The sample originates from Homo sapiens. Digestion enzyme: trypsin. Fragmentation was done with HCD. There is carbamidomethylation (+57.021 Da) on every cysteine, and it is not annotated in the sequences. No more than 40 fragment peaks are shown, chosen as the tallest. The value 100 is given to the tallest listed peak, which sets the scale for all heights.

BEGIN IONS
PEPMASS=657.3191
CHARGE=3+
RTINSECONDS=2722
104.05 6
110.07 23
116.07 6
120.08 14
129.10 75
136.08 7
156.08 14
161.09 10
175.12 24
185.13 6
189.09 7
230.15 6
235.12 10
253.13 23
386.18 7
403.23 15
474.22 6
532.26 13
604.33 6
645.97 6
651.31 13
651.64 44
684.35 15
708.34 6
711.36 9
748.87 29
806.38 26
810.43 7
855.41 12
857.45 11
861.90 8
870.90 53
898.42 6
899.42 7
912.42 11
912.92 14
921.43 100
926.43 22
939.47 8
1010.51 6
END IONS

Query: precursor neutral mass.
1968.935 Da, obtained as 3 × (m/z − 1.00728).

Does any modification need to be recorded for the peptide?
Nope.

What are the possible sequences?
#1 KTEDECSFVSLRDVER, firm

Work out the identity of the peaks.
immonium F	120.08
y1	175.12
b2	230.15
y3	403.23
b4	474.22
y10++	604.33
precursor-H2O+++	651.31
precursor-NH3+++	651.64
y11++	684.35
y12++	748.87
y13++	806.38
y7-NH3	857.45
y14-H2O++	861.90
y14++	870.90
b15++	898.42
y15-H2O++	912.42
y15-NH3++	912.92
y15++	921.43

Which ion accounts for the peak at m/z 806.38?
m/z 806.38 is labelled y13++, which refers to the last 13 residues (DECSFVSLRDVER), charge 2+.